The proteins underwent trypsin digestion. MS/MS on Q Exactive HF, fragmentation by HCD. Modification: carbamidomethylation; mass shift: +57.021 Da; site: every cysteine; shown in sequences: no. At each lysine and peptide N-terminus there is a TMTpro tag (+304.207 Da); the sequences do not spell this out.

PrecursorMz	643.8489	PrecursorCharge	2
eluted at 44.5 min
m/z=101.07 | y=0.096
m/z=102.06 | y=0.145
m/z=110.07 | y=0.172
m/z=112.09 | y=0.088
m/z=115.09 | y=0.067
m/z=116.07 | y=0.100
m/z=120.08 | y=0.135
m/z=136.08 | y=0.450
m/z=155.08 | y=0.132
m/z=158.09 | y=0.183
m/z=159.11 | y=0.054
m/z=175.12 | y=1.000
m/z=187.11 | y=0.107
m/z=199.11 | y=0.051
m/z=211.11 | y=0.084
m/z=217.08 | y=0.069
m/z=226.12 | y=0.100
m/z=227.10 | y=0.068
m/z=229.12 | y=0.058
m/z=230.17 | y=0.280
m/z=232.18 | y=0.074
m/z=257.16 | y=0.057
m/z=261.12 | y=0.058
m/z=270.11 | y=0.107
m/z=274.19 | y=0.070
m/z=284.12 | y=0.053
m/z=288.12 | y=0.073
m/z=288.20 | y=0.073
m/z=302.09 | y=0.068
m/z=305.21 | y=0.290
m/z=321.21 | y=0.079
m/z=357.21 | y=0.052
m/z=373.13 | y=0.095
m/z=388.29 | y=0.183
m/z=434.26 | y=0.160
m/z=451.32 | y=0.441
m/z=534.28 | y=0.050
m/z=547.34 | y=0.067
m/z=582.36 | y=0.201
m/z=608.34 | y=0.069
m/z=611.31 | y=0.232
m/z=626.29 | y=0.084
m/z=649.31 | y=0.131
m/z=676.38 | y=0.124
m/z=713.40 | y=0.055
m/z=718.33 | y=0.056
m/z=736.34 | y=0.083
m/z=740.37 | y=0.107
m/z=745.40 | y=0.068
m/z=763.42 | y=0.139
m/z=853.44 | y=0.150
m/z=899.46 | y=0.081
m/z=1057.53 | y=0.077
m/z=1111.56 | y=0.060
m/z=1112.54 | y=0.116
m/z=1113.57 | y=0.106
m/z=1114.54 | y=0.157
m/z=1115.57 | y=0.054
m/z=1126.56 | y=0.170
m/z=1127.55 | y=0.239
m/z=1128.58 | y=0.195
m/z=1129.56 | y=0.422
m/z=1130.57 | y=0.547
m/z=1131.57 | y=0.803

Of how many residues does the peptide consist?
It contains 8 residues.

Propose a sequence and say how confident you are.
ELESYSVR
Estimated probability: 99%

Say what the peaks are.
{"immonium E": 102.06, "immonium R-NH3": 112.09, "immonium Y": 136.08, "y(1)-NH3": 158.09, "y(1)": 175.12, "y(2)-NH3": 257.16, "y(2)": 274.19, "whole tag": 305.21, "b(1)": 434.26, "b(2)": 547.34, "y(5)": 611.31, "b(3)": 676.38, "b(4)-H2O": 745.40, "b(4)": 763.42, "y(7)": 853.44}

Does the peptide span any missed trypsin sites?
None were missed.

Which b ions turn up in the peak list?
b1, b2, b3 and b4.

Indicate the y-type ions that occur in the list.
y1, y2, y5 and y7.